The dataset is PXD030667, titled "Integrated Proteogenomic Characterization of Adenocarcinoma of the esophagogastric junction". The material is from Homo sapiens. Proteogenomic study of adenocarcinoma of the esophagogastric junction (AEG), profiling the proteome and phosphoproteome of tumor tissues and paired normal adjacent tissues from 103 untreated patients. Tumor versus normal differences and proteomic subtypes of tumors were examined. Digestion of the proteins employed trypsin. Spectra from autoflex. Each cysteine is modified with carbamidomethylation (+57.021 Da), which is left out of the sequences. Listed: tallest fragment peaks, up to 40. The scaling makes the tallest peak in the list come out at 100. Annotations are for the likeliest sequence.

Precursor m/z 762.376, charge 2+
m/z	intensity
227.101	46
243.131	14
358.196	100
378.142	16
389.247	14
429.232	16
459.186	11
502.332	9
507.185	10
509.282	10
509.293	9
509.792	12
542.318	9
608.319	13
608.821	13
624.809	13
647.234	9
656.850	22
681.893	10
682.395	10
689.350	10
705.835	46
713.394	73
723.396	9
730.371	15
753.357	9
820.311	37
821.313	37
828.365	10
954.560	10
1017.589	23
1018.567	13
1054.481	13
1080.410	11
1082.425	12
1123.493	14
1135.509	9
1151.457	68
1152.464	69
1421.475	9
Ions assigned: 389.25 [y3] | 502.33 [y4] | 1017.59 [y9] | 509.29 [y9(2+)] | 705.84 [y12(2+)] | 378.14 [b3] | 507.19 [b4] | 1135.51 [b10] | 608.32 [y11-H3PO4(2+)] | 656.85 [y12-H3PO4(2+)] | 713.39 [p-H3PO4(2+)] | 608.82 [y11-H3PO4(2+)+i]
Candidate sequences:
- LPS[Phospho]EPGM[Oxidation]TLLTIR (confidence 0.99)
Molecular formula: C63H111N16O23PS
Calculated monoisotopic mass: 1522.7466 Da
Matched intensity: 30%
Backbone bonds with an ion: 5 of 12
Protein's organism: Homo sapiens